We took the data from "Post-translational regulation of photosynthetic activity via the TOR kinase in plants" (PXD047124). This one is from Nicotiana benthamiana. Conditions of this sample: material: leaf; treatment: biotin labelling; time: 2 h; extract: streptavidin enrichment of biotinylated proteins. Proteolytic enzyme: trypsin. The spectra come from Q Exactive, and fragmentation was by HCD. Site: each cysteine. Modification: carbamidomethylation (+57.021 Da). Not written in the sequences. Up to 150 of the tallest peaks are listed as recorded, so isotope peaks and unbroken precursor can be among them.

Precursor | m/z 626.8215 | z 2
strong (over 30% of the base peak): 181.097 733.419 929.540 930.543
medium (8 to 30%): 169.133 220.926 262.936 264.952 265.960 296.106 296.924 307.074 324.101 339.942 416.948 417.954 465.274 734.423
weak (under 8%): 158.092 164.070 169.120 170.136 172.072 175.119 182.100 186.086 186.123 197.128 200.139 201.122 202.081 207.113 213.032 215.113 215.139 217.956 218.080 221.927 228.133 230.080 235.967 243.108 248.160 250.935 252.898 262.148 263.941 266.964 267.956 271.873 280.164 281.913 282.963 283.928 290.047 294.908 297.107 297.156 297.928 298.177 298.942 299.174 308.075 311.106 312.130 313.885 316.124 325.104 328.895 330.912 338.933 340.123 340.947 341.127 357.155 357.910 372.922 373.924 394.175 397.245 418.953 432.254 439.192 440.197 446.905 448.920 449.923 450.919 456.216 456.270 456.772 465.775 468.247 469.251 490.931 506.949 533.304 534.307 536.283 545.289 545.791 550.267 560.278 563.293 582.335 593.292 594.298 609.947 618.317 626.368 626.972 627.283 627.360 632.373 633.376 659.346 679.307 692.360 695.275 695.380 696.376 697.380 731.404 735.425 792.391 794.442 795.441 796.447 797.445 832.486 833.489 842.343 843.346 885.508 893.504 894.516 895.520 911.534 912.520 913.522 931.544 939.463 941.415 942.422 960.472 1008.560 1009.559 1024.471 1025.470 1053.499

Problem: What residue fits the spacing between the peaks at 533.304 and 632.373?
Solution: The distance between the peaks is 99.069, which fits the residue mass of valine (V), 99.068.

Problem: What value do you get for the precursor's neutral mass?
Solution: 1251.628 Da. Working: subtract the proton mass 1.00728 from the m/z, then multiply by 2.

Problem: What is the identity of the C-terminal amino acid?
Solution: That is arginine (R).

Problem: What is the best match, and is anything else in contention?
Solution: YCPVTVTSAVR
Chance of being right: 99%

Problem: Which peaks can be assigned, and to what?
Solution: 175.119 = y1, 432.254 = y4, 533.304 = y5, 632.373 = y6, 733.419 = y7, 832.486 = y8, 929.540 = y9, 465.274 = y9²⁺, 545.289 = y10²⁺, 324.101 = b2, 158.092 = y1-NH3, 911.534 = y9-H2O, 912.520 = y9-NH3, 456.270 = y9-H2O²⁺, 536.283 = y10-H2O²⁺, 296.106 = a2, 280.164 = internal PVT-H2O, 298.177 = internal PVT, 397.245 = internal PVTV, 297.107 = a2+i, 325.104 = b2+i, 456.772 = y9-H2O²⁺+i, 465.775 = y9²⁺+i, 534.307 = y5+i, 545.791 = y10²⁺+i, 633.376 = y6+i, 734.423 = y7+i, 735.425 = y7+2i, 833.489 = y8+i, 913.522 = y9-NH3+i, 930.543 = y9+i, 931.544 = y9+2i